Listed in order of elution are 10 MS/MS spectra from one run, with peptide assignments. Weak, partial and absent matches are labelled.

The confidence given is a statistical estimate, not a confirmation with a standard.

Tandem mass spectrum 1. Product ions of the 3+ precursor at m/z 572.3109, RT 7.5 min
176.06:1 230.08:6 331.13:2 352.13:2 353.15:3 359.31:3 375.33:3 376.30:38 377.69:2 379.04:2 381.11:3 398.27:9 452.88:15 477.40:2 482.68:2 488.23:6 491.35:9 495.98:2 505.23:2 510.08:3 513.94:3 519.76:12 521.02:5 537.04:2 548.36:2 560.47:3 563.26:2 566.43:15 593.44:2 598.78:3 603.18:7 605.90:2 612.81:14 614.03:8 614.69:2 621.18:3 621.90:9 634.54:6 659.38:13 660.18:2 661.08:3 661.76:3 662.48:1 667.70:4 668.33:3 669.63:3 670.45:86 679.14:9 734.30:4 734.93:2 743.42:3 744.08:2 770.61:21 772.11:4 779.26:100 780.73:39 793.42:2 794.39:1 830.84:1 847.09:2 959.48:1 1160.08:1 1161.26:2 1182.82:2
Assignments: no assignments
Proposed peptide: unassigned
Precursor neutral mass: 1713.911 Da

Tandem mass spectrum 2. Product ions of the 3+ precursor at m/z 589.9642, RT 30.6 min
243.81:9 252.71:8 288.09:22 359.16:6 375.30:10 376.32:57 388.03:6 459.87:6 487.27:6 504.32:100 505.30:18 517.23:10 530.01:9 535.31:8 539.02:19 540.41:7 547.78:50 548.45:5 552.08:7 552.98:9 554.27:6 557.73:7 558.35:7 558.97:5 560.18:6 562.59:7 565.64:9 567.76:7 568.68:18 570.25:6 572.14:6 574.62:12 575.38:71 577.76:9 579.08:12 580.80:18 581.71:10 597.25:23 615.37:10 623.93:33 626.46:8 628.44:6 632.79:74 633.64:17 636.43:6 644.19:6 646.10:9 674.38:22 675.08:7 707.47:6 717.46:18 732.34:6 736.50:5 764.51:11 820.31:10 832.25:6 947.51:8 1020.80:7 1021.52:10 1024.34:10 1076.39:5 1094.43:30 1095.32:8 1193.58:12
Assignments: {"252.71": "y2++", "288.09": "y3++", "376.32": "y1", "459.87": "y6-H2O++", "487.27": "y2-NH3", "504.32": "y2", "505.30": "y2 isotope", "517.23": "b4", "547.78": "b9++", "552.98": "y8-H2O++", "558.35": "y3-NH3", "575.38": "y3", "597.25": "b10++", "623.93": "b11-H2O++", "626.46": "y9++", "632.79": "b11++", "674.38": "y4", "717.46": "b6", "820.31": "y12++", "832.25": "b7", "947.51": "b8", "1076.39": "b9-H2O", "1094.43": "b9", "1095.32": "b9 isotope", "1193.58": "b10"}
Proposed peptide: QIFQEADDM(+15.99)VAQK(+229.16)
Posterior probability: 0.99
Modified residues: oxidation on M9 and a TMT 6/10/11-plex tag on K13
Chemical formula: C73[13C]4H123N18[15N]O26S
Monoisotopic mass: 1766.8712 Da
Precursor mass error: -0.2 ppm
Source protein: Spectrin beta chain, erythrocytic (Sptb, P15508)
Precursor neutral mass: 1766.871 Da

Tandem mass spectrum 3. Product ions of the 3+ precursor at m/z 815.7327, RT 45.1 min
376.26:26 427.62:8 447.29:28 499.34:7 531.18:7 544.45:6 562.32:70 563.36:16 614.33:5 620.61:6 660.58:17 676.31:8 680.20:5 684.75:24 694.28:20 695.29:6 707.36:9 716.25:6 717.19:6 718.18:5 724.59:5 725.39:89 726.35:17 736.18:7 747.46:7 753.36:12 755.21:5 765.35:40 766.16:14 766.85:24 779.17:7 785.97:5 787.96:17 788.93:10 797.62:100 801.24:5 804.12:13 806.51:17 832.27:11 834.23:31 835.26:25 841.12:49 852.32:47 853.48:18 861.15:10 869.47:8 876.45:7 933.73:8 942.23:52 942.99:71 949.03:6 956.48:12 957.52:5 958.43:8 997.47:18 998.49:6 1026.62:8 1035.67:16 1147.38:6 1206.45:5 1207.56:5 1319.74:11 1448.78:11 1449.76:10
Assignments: {"376.26": "y1", "447.29": "y2", "499.34": "y7++", "562.32": "y3", "563.36": "y3 isotope", "660.58": "b12++", "676.31": "b6-H2O", "684.75": "y10++", "694.28": "b6", "695.29": "b6 isotope", "707.36": "y4-H2O", "725.39": "y4", "726.35": "y4 isotope", "753.36": "b14++", "765.35": "b7", "766.16": "b7 isotope", "787.96": "b15-H2O++", "797.62": "y12++", "841.12": "y13++", "852.32": "b8", "853.48": "y5", "861.15": "b16++", "876.45": "y14++", "942.23": "b17++", "949.03": "y15-H2O++", "958.43": "y15++", "997.47": "y7", "998.49": "y7 isotope", "1026.62": "b19-H2O++", "1035.67": "b19++", "1206.45": "b11", "1319.74": "b12", "1448.78": "b13", "1449.76": "b13 isotope"}
Proposed peptide: VGTC(+57.02)LYASPEQLEGSQYDAK(+229.16)
Posterior probability: 0.99
Modified residues: carbamidomethylation on C4 and a TMT 6/10/11-plex tag on K20
Chemical formula: C103[13C]4H166N25[15N]O37S
Monoisotopic mass: 2444.1732 Da
Precursor mass error: +1.2 ppm
Source protein: Eukaryotic translation initiation factor 2-alpha kinase 1 (Eif2ak1, Q9Z2R9)
Precursor neutral mass: 2444.176 Da

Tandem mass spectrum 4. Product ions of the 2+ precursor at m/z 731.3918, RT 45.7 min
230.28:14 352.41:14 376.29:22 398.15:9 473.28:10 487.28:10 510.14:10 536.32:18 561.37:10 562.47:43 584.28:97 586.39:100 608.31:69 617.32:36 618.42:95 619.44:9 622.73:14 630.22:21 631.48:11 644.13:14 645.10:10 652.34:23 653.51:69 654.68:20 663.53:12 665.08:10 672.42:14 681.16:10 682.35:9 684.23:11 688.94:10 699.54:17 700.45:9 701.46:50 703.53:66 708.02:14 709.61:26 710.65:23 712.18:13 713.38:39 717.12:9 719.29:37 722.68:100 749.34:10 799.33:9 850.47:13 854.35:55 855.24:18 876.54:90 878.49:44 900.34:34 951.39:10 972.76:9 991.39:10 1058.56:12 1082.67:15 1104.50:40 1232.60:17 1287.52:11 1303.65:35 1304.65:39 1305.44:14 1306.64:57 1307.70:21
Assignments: {"376.29": "y1", "562.47": "y2", "586.39": "b3", "713.38": "y3", "722.68": "parent-H2O++", "749.34": "b4", "876.54": "y4", "900.34": "b5", "991.39": "y5", "1104.50": "y6"}
Proposed peptide: (+229.16)-QLDYEWK(+229.16) and a sodium ion in place of a proton (+21.982 Da), position not fixed by the fragments
Posterior probability: 0.90
Precursor neutral mass: 1460.769 Da

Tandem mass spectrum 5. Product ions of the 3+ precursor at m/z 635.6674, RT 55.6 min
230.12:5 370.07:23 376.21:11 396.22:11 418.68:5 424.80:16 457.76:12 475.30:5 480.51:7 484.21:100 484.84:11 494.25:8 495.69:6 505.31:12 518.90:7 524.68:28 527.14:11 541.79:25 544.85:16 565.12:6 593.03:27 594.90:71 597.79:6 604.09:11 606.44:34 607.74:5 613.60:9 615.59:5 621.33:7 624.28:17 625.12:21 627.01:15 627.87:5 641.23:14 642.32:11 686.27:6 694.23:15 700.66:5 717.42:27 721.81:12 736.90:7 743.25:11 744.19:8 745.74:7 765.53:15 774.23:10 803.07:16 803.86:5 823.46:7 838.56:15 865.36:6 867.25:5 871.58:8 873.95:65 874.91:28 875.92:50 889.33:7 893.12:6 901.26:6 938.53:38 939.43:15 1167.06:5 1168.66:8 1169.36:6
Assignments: {"376.21": "y1", "475.30": "y6-H2O++", "484.21": "y6++", "505.31": "y2", "541.79": "y7++", "565.12": "b3", "594.90": "b8++", "606.44": "y8++", "694.23": "b4", "717.42": "y4", "721.81": "y10++", "765.53": "b11++", "803.07": "y11++", "823.46": "b5", "938.53": "b6", "939.43": "b6 isotope"}
Proposed peptide: (+229.16)-AYTEEDLDLVEK(+229.16) with a sodium ion in place of a proton (+21.982 Da); the site is not settled
Posterior probability: 0.90
Source protein: C-1-tetrahydrofolate synthase, cytoplasmic (Mthfd1, Q922D8)
Precursor neutral mass: 1903.980 Da

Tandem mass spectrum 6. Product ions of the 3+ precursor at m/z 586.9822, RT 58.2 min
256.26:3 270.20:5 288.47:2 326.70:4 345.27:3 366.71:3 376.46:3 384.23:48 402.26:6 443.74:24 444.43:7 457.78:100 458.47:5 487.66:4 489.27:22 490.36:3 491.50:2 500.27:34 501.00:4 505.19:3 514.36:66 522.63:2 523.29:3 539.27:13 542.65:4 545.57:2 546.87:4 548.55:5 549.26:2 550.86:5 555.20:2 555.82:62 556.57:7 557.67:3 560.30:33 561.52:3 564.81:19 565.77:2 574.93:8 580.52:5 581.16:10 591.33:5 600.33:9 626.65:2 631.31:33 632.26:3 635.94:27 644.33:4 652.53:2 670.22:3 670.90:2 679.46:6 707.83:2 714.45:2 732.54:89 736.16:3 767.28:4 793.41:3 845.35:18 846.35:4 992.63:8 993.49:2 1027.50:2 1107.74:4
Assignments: {"326.70": "b4++", "345.27": "b1", "366.71": "y7++", "457.78": "b6++", "489.27": "y4", "490.36": "y4 isotope", "514.36": "b7++", "539.27": "b3", "555.82": "b8-H2O++", "560.30": "y5", "564.81": "b8++", "581.16": "parent-H2O+++", "600.33": "b9++", "631.31": "y6", "632.26": "y6 isotope", "635.94": "b10++", "732.54": "y7", "845.35": "y8", "846.35": "y8 isotope", "992.63": "y9", "993.49": "y9 isotope", "1027.50": "b7"}
Proposed peptide: (+229.16)-N(+0.98)GHIDFITAASNLR
Posterior probability: 0.99
Modified residues: a TMT 6/10/11-plex tag on the N-terminus and deamidation on N1
Chemical formula: C74[13C]4H124N21[15N]O24
Monoisotopic mass: 1757.9263 Da
Precursor mass error: -0.9 ppm
Precursor neutral mass: 1757.925 Da

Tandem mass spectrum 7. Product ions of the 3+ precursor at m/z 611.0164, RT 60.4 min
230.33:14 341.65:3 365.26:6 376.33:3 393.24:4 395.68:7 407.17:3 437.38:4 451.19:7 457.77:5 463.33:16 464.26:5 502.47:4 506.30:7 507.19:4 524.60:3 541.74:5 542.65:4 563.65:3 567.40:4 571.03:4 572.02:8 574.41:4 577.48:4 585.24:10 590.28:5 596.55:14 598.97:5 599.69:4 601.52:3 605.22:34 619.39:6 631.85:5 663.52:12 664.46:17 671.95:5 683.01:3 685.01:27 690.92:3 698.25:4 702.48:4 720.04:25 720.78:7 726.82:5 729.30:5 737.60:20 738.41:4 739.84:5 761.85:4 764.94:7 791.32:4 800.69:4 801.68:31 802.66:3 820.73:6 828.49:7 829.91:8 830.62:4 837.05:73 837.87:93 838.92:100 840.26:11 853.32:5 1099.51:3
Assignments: {"365.26": "a1", "376.33": "y1", "393.24": "b1", "457.77": "y6++", "463.33": "y2", "464.26": "y2 isotope", "506.30": "b2", "605.22": "parent-H2O+++", "619.39": "b3", "663.52": "y10++", "685.01": "b10++", "720.04": "y11++", "828.49": "b5-H2O", "1099.51": "y8"}
Proposed peptide: (+229.16)-YLILNATQAESK(+229.16) with a sodium ion in place of a proton (+21.982 Da); the site is not settled
Posterior probability: 0.90
Source protein: 14-3-3 protein beta/alpha (Ywhab, Q9CQV8)
Precursor neutral mass: 1830.027 Da

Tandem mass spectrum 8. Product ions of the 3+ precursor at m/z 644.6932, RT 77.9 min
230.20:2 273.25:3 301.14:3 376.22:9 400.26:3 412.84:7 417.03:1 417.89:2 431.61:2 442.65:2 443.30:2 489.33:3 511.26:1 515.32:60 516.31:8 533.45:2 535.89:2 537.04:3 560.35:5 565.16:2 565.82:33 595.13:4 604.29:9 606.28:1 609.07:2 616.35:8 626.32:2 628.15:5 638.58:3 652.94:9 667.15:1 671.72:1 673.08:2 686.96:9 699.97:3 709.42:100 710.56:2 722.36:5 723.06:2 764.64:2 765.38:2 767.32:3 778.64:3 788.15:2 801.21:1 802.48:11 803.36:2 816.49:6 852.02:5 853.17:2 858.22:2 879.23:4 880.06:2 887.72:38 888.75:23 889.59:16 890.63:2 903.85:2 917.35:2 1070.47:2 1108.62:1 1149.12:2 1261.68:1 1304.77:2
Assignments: {"273.25": "a1", "301.14": "b1", "376.22": "y1", "400.26": "b2", "489.33": "y2", "515.32": "b3", "516.31": "b3 isotope", "560.35": "y3", "565.82": "b8++", "604.29": "y8++", "652.94": "y9++", "686.96": "b10++", "709.42": "y10++", "722.36": "b11++", "767.32": "y11++", "802.48": "y5", "803.36": "y5 isotope", "816.49": "y12++", "1070.47": "y7"}
Proposed peptide: (+229.16)-AVDIPHMDIEALK(+229.16) plus a sodium ion in place of a proton (+21.982 Da), site not determined
Posterior probability: 0.90
Precursor neutral mass: 1931.058 Da

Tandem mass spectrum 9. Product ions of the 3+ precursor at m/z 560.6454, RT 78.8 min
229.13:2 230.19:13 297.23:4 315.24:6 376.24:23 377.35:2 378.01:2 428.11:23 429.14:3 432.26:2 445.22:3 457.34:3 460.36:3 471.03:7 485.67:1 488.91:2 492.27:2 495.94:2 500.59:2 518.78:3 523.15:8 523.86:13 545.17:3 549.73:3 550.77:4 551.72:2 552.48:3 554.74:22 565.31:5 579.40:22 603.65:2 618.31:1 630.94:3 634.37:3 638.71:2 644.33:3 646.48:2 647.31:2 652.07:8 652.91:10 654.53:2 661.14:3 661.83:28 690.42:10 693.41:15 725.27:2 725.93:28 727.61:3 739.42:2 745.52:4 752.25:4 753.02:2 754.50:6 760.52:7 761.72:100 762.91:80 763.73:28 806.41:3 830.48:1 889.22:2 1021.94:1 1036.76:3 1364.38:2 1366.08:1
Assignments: {"376.24": "y1", "377.35": "y1 isotope", "432.26": "b2", "445.22": "y5++", "460.36": "b6++", "518.78": "y6++", "523.15": "y2", "545.17": "b3", "554.74": "parent-H2O+++", "579.40": "b8++", "644.33": "b4", "652.91": "b9++", "690.42": "y9++", "761.72": "y4"}
Proposed peptide: (+229.16)-AMIVFQSEFK(+229.16) + a sodium ion in place of a proton (+21.982 Da) (site open)
Posterior probability: 0.90
Source protein: Tetraspanin-8 (Tspan8, Q8R3G9)
Precursor neutral mass: 1678.914 Da

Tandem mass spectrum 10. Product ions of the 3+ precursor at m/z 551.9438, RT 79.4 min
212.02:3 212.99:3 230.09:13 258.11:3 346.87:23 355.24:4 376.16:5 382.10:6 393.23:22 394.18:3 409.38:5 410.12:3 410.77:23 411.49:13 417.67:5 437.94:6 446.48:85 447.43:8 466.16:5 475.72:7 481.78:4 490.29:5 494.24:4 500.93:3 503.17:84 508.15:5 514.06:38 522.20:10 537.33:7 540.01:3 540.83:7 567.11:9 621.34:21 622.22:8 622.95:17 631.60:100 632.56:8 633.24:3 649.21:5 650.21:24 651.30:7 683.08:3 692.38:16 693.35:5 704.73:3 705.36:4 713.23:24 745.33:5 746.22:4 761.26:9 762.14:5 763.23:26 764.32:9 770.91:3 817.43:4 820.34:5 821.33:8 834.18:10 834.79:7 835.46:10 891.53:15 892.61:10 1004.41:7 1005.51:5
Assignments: {"212.02": "y2-H2O", "212.99": "y2-NH3", "230.09": "y2", "346.87": "b4++", "393.23": "y3", "394.18": "y3 isotope", "410.77": "b5++", "446.48": "b6++", "490.29": "b2", "503.17": "b7++", "522.20": "y4", "567.11": "b8++", "621.34": "b3", "622.22": "b3 isotope", "631.60": "b9++", "633.24": "y5-NH3", "650.21": "y5", "651.30": "y5 isotope", "692.38": "b4", "693.35": "b4 isotope", "713.23": "b10++", "745.33": "y6-H2O", "761.26": "b11++", "763.23": "y6", "764.32": "y6 isotope", "891.53": "b6", "892.61": "b6 isotope"}
Proposed peptide: (+229.16)-LFMAQALQEYN(-17.03)N
Posterior probability: 0.60
Also possible: (+229.16)-LFMAQALQEYNN(-17.03) [0.10]
The peaks do not settle the modification site.
Precursor neutral mass: 1652.810 Da

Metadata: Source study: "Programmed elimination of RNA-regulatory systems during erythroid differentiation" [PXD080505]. Organisms in this study: Homo sapiens and Mus musculus. The study asks how the CTLH (GID) ubiquitin ligase complex, directed by YPEL5, eliminates RNA-regulatory proteins during late erythropoiesis. These runs are the 12 basic reversed-phase fractions of one TMT-multiplexed proteomics experiment on sorted blood reticulocytes, apparently comparing mice deficient in UBE2H or MAEA (CTLH pathway components) with controls. Conditions of this sample: material: sorted blood reticulocytes; method: TMT multiplexed, SPS-MS3 with FAIMS; fraction: BPRP fraction 06. Proteins were proteolysed with trypsin. Which fragmentation method? CID. The fragment scans are low resolution (about ±0.5 m/z).